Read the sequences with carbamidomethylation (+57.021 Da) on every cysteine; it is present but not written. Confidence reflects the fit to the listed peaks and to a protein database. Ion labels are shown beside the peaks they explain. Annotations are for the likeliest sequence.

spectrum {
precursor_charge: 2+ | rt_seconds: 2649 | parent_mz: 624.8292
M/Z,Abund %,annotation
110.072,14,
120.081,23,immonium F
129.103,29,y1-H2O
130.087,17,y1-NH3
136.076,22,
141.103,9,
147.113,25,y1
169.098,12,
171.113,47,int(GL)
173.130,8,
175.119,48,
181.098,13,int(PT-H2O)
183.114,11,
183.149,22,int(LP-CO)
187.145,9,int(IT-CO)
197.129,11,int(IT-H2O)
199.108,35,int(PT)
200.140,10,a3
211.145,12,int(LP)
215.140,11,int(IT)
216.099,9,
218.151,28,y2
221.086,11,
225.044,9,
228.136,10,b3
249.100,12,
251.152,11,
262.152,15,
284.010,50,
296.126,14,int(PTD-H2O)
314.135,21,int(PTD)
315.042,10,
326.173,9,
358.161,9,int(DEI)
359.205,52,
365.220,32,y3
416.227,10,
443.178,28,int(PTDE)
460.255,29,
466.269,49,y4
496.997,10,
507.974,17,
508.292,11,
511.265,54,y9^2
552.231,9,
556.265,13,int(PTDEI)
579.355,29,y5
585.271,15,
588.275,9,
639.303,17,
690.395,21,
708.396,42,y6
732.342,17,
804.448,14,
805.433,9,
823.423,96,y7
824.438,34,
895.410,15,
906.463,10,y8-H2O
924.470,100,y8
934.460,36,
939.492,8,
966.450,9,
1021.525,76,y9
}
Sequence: GGLPTDEITFAK
Confidence in the match: 99%
Molecular formula: C56H89N13O19
Precursor mass error: +3.3 ppm
Intensity explained: 59%
Bonds covered: 9 of 11
Species: Homo sapiens
Order not fixed by the main ion series: G1-L3

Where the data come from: Origin (species): Homo sapiens. The method of fragmentation was HCD.